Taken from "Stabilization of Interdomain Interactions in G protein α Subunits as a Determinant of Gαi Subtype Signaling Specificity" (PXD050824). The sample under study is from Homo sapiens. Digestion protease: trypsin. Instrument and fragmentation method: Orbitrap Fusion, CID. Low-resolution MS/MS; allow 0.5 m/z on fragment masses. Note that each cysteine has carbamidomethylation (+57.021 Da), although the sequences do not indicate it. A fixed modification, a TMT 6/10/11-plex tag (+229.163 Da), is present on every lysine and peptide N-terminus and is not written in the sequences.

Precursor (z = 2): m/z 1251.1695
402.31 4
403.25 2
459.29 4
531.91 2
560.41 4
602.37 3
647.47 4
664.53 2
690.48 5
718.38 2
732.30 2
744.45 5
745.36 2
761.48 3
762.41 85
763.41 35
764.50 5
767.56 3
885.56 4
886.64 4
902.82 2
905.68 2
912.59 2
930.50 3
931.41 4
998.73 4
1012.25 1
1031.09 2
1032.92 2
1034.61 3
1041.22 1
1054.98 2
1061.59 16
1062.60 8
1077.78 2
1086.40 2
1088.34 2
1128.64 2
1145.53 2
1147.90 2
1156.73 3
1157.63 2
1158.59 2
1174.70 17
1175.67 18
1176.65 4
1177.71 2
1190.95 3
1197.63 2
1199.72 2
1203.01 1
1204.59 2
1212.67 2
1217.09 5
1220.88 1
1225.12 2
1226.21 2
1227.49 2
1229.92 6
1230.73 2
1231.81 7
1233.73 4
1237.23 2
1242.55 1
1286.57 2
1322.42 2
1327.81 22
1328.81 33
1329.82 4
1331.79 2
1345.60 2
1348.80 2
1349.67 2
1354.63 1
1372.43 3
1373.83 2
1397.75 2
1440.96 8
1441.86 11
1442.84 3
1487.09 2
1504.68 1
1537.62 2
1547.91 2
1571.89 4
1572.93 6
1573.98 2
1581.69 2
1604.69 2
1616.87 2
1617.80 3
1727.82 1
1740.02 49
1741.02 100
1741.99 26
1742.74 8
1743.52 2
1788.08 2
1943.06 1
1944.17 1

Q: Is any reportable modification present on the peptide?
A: None.

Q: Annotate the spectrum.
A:
ion	m/z
y4	402.31
y6 +AE	602.37
y9 +GLL	885.56
y10 +I	998.73
y13 +PTM	1327.81
y13++	664.53
y14 +L	1440.96
y15 +M	1571.89
y17 +PA	1740.02
b2 +TQ	459.29
b3 +T	560.41
b4 +S	647.47
b5 +D	762.41
b7 +PA	930.50
b8 +M	1061.59
b9 +L	1174.70
b13	1616.87
y12-H2O	1212.67
b5-H2O	744.45
b9-H2O	1156.73
b5 isotope	763.41
b8 isotope	1062.60

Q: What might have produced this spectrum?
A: TQTSDPAMLPTMIGLLAEAGVR
Confidence: 99%

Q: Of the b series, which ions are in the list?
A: b2, b3, b4, b5, b7, b8, b9 and b13.

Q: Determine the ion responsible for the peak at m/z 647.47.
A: That peak, m/z 647.47, is b4: the first 4 residues (TQTS), charge 1+.

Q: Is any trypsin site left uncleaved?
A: No.